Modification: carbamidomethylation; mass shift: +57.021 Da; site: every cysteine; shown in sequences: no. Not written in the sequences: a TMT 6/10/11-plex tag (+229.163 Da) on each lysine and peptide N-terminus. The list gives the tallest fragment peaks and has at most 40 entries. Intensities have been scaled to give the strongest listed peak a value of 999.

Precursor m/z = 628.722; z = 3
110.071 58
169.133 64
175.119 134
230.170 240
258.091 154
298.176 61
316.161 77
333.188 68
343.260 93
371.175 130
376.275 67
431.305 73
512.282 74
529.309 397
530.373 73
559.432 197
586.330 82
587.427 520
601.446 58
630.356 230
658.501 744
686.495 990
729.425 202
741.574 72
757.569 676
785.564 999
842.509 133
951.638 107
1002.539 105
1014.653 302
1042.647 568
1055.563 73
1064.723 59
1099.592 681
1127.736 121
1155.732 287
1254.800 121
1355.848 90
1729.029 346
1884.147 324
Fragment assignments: 175.12: y1 +R; 333.19: y3 +TG; 529.31: y5 +PV; 630.36: y6 +T; 729.43: y7 +V; 842.51: y8 +L; 1002.54: y9 +C; 1099.59: y10 +P; 587.43: b1 +K; 686.50: b2 +V; 785.56: b3 +V; 1042.65: b5 +PC; 1155.73: b6 +L; 1254.80: b7 +V; 1355.85: b8 +T; 316.16: y3-NH3; 512.28: y5-NH3; 559.43: a1; 658.50: a2; 757.57: a3; 1014.65: a5; 1127.74: a6; 1884.15: prec; 258.09: int(PC); 298.18: int(VTP); 371.18: int(PCL); 230.17: tag ion
Best candidate: KVVPCLVTPVTGR - very strong
PTMs: only the fixed ones
Molecular formula: C79[13C]8H152N20[15N]2O21S
Backbone bonds with an ion: 10 of 12
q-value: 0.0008
From protein: Filamin-B (FLNB, O75369)
Taxon: Homo sapiens
Precursor neutral mass: 1883.144 Da
Stretches of unproven order: P9-V10, T11-G12

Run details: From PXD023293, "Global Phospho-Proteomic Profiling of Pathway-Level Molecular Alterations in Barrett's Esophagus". Biological source: Homo sapiens. Conditions of this sample: material: esophageal biopsy; multiplexed: Barrett's esophagus, paired adjacent normal and non-Barrett's control biopsies. For digestion, trypsin was used. Measured on Q Exactive HF-X. Peaks come from MaxQuant's processed lists, in which most multiply charged fragments are given as 1+.